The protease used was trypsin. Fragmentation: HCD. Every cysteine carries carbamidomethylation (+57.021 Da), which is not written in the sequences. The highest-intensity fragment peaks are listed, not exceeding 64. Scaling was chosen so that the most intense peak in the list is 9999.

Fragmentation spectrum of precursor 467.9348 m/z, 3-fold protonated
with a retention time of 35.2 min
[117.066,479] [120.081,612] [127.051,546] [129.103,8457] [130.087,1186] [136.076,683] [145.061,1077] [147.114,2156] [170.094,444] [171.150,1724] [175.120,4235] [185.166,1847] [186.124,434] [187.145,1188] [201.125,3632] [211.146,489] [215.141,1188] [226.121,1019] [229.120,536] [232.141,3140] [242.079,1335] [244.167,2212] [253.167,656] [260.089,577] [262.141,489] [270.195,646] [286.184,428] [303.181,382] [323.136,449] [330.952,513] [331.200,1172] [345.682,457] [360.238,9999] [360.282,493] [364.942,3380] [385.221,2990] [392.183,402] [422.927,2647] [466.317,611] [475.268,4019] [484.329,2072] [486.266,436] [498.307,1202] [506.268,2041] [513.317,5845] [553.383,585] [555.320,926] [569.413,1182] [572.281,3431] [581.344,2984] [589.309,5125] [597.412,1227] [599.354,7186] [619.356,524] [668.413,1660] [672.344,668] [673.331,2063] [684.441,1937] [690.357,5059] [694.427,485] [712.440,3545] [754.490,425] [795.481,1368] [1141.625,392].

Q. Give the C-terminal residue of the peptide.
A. Arginine, written R.

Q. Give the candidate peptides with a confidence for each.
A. {"[Carbamyl]-VNKITITNDKGR": "very high, 99%"}

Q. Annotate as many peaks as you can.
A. y1 175.12; internal KG 186.12; internal IT-CO 187.15; internal IT 215.14; y2 232.14; y6²⁺ 345.68; y3 360.24; b3 385.22; y4 475.27; b4 498.31; y5-NH3 572.28; b5-H2O 581.34; y5 589.31; b5 599.35; y6-H2O 672.34; y6-NH3 673.33; a6 684.44; y6 690.36; b6-H2O 694.43; b6 712.44; b7-H2O 795.48

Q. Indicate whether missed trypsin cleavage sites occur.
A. The peptide has 2, after K3 and K10.

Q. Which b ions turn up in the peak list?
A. b3, b4, b5 and b6.